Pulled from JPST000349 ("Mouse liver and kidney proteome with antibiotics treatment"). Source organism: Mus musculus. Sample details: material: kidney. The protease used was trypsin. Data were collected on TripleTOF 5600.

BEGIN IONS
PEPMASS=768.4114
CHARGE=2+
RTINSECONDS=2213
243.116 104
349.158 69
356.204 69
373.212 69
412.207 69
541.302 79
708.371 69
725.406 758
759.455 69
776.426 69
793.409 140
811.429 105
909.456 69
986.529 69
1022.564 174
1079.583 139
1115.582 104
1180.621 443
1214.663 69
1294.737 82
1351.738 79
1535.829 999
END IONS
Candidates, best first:
1) GQGLTGPSLPPGTPTR [fairly confident]
Modified residues: none
Molecular formula: C66H110N20O22
Theoretical neutral mass: 1534.8104 Da
Precursor mass error: -1.4 ppm
Bond coverage: 4 of 15
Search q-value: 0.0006
Neutral mass: 1534.808 Da
Residues whose order the peaks leave open: G1-L4, P7-L9, P10-R16
Ion assignments: 725.406: y7 | 1022.564: y10 | 1079.583: y11 | 1180.621: y12 | 811.429: b9 | 708.371: y7-NH3 | 793.409: b9-H2O